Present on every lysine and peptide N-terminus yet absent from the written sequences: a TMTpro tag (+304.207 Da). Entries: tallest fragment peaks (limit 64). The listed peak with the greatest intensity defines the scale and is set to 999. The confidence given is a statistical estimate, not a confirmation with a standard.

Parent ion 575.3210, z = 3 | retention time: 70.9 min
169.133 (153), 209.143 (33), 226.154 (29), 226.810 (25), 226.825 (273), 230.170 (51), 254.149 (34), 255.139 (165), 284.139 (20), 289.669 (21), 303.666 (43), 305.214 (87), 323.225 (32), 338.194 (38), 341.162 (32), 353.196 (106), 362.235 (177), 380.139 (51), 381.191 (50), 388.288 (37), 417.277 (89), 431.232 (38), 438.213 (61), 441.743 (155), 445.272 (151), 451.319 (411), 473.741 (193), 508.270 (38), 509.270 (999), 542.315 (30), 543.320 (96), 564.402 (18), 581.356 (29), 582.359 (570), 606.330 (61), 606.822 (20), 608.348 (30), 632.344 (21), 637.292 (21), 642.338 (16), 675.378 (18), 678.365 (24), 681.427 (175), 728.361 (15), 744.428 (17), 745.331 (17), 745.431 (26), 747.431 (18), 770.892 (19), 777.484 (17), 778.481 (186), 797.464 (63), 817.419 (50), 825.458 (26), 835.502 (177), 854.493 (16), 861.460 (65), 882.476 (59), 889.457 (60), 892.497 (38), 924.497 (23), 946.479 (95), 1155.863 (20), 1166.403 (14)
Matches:
- GM(ox)PPWGPVMK | near certain
Modifications: oxidation on M2 | Error: -2.0 ppm | Cleavages seen: 7 of 9 | Stretches of unproven order: P3-W5
Fragment ions:
451.319  y1
582.359  y2
681.427  y3
778.481  y4
835.502  y5
608.348  y8^2+
362.235  b1
509.270  b2
889.457  b5
946.479  b6
445.272  b2-64
825.458  b5-64
882.476  b6-64
861.460  a5
254.149  int(GPV)
284.139  int(PW)
341.162  int(PWG)
381.191  int(PPW)
438.213  int(PPWG)
305.214  whole tag

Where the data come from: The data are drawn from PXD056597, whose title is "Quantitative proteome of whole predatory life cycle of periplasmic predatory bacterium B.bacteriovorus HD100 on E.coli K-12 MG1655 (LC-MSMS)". Organism: Bdellovibrio bacteriovorus HD100. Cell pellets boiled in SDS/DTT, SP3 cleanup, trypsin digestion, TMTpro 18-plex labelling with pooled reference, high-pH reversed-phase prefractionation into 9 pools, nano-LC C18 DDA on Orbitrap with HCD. Conditions of this sample: strain: HD100 and K-12 MG1655; material: cell pellet; genotype: wild type; medium: Ca/HEPES buffer. The peptides come from proteins digested with trypsin. Data acquired on Orbitrap Fusion Lumos.